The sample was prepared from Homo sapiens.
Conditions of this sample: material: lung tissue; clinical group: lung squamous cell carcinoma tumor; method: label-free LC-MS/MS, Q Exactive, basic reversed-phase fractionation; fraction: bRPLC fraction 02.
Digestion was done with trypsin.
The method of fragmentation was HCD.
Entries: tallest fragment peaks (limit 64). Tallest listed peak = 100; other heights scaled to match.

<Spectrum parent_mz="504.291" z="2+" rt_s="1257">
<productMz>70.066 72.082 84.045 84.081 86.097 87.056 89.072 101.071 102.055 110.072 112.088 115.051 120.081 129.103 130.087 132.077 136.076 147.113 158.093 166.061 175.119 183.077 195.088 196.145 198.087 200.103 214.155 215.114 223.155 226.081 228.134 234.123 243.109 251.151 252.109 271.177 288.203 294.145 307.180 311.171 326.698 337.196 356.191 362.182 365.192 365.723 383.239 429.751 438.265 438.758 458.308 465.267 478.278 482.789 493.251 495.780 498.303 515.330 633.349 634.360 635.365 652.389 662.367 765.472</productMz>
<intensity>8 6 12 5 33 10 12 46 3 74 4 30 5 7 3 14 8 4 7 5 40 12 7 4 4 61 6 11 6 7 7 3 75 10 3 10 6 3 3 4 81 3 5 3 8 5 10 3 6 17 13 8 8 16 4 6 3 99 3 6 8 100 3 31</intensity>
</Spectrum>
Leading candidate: [Carbamyl]-AQIHGGILR (0.99)
Elemental formula: C43H74N16O12 | Monoisotopic mass: 1006.5672 Da | Bonds covered: 7 of 8
Annotated peaks: 84.045 = imm(Q-NH3), 86.097 = imm(L/I), 87.056 = a1, 101.071 = imm(Q), 110.072 = imm(H), 112.088 = imm(R-NH3), 115.051 = b1, 158.093 = y1-NH3, 175.119 = y1, 195.088 = int(HG), 215.114 = a2, 223.155 = int(IH-CO), 226.081 = b2-NH3, 228.134 = int(GGI), 243.109 = b2, 251.151 = int(IH), 252.109 = int(HGG), 271.177 = y2-NH3, 288.203 = y2, 326.698 = y6++, 356.191 = b3, 365.192 = int(IHGG), 383.239 = y7++, 438.758 = y8-NH3++, 458.308 = y4, 493.251 = b4, 495.780 = p-NH3++, 498.303 = y5-NH3, 515.330 = y5, 635.365 = y6-NH3, 652.389 = y6, 765.472 = y7